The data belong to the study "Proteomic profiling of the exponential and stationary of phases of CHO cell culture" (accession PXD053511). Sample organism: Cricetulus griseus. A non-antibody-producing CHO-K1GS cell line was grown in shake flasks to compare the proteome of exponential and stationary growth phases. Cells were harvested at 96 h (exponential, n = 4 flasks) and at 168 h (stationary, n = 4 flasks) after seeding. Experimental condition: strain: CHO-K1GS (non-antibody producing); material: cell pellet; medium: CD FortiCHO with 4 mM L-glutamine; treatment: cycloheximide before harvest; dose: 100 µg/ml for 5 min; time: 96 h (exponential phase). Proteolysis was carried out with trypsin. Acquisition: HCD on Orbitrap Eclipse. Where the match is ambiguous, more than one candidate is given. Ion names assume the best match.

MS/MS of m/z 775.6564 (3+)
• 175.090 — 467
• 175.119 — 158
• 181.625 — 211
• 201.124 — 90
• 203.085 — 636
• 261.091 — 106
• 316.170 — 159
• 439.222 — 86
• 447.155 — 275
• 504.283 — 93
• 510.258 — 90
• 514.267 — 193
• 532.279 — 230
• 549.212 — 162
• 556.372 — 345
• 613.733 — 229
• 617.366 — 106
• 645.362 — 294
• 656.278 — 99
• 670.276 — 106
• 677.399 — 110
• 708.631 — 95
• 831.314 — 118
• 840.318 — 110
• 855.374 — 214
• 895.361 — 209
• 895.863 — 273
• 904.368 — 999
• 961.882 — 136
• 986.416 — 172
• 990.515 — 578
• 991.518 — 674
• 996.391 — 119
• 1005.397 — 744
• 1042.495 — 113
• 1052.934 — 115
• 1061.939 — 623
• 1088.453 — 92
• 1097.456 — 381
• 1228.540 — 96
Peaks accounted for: 175.09 [a(2)], 201.12 [internal LS], 203.09 [b(2)], 316.17 [b(3)], 439.22 [y(3)], 510.26 [y(4)], 855.37 [y(7)], 895.36 [y(15)-H2O++], 895.86 [y(15)-NH3++], 904.37 [y(15)++], 961.88 [y(16)++], 986.42 [y(8)], 996.39 [y(17)-H2O++], 1005.40 [y(17)++], 1052.93 [y(18)-H2O++], 1061.94 [y(18)++], 1088.45 [y(19)-H2O++], 1097.46 [y(19)++], 1228.54 [y(10)]
Best candidate: MALSDPSELDELMSEEAYEK plus a calcium ion in place of two protons (+37.947 Da), site not determined 0.90
Measured neutral mass: 2323.947 Da